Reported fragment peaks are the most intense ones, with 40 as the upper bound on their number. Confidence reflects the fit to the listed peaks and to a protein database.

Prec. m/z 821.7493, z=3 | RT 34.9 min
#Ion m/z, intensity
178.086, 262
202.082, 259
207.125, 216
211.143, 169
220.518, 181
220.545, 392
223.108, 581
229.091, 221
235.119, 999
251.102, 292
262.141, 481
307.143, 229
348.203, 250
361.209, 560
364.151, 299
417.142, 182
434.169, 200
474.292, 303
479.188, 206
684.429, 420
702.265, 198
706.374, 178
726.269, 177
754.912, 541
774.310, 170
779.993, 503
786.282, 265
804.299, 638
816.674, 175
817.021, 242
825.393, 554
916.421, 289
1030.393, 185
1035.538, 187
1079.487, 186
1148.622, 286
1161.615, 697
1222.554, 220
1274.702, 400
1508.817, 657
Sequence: YSNNYEAIPHISEFNPLIVDK
Probability: 99%
Mods: none
Monoisotopic mass: 2462.2118 Da
Cleavages seen: 10 of 20
Peak assignments:
| m/z | ion |
|---|---|
| 1161.615 | y10 |
| 1508.817 | y13 |
| 223.108 | a2 |
| 361.209 | y3 |
| 754.912 | y13 2+ |
| 262.141 | y2 |
| 684.429 | y6 |
| 1274.702 | y11 |
| 474.292 | y4 |
| 364.151 | internal YEA |
| 251.102 | b2 |
| 348.203 | internal IPH |
| 479.188 | b4 |
| 706.374 | y12 2+ |

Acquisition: Species sampled: Plasmodium falciparum 3D7. Proteins were proteolysed with trypsin. These are HCD spectra acquired on Q Exactive HF.